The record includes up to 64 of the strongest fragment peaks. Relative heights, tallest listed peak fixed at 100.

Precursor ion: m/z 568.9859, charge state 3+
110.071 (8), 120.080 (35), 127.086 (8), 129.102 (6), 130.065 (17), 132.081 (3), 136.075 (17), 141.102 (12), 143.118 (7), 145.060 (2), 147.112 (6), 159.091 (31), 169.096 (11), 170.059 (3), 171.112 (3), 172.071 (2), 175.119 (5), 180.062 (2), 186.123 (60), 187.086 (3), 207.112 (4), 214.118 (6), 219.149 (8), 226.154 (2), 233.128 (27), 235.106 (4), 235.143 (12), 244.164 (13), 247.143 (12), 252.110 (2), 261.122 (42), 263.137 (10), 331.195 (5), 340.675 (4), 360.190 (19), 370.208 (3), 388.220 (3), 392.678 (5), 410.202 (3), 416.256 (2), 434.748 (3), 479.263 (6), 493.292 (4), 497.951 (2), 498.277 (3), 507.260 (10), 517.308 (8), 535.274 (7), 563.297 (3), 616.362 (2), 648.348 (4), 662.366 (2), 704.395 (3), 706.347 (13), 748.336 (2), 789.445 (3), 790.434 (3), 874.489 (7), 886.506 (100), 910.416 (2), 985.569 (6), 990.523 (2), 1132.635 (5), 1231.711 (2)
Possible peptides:
* NVPYVFVPSK[+57.0215]TALGR, 0.75
* something else, 0.25
Neutral mass: 1703.936 Da
Ion assignments: [(120.080, "imm F"), (136.075, "imm Y"), (143.118, "int(LG-CO)"), (171.112, "int(LG)"), (175.119, "y1"), (186.123, "a2"), (214.118, "b2"), (219.149, "int(VF-CO)"), (233.128, "int(PY-CO)"), (235.143, "int(YV-CO)"), (247.143, "int(VF)"), (261.122, "int(PY)"), (263.137, "int(YV)"), (360.190, "int(VPY)"), (370.208, "int(PSK[+57.0215])"), (410.202, "int(YVF)"), (416.256, "y4"), (434.748, "y8-H2O^2+"), (493.292, "y9^2+"), (507.260, "int(PYVF)"), (517.308, "y5"), (616.362, "y11^2+"), (789.445, "y7"), (886.506, "y8"), (985.569, "y9"), (1132.635, "y10"), (1231.711, "y11")]

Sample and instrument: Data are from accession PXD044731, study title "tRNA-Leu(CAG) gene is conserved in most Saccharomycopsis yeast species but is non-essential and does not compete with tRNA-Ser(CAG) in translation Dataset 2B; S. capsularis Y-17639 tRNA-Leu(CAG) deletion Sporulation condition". The sample was prepared from Saccharomycopsis capsularis. enzyme=trypsin. The mass spectrometer was Q Exactive. Peaks come from MaxQuant's processed lists, in which most multiply charged fragments are given as 1+.